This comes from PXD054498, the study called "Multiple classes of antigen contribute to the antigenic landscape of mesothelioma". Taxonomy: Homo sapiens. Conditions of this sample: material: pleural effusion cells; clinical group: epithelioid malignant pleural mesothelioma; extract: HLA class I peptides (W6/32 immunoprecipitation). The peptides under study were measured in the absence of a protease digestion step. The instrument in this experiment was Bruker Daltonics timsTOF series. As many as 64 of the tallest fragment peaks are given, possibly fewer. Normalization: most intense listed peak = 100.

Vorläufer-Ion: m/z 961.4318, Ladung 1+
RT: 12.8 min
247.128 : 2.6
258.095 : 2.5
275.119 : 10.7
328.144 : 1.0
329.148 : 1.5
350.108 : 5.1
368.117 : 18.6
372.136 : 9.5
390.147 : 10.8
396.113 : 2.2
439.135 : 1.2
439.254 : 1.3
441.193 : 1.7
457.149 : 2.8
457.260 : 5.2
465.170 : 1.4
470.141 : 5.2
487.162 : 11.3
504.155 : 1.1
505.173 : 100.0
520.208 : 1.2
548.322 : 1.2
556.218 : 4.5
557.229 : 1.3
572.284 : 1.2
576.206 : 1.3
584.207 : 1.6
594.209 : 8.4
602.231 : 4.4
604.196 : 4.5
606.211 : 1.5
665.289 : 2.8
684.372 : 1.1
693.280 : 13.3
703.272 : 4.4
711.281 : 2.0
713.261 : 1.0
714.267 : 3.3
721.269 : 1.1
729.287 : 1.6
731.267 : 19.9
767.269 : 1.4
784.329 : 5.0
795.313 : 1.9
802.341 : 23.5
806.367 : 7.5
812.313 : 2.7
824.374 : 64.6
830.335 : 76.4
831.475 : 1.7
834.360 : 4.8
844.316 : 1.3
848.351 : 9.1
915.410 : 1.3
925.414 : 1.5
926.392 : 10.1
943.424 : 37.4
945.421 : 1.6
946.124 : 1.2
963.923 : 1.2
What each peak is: a2 = 247.128; b2 = 275.119; internal HDD = 368.117; b3 = 390.147; y4-H2O = 439.254; internal DPEV = 441.193; internal DDPE = 457.149; y4 = 457.260; internal HDDP = 465.170; b4-H2O = 487.162; b4 = 505.173; y5 = 572.284; b5-H2O = 584.207; b5 = 602.231; a6 = 703.272; b6-H2O = 713.261; b6 = 731.267; a7 = 802.341; y7-H2O = 806.367; b7-H2O = 812.313; y7 = 824.374; b7 = 830.335; precursor-H2O = 943.424
Proposed peptides:
1. HHDDPEVL	99%
Elemental formula: C41H60N12O15; Mass error: -5.8 ppm; Source protein: Importin subunit alpha-1 (KPNA2, P52292); Observed mass: 960.425 Da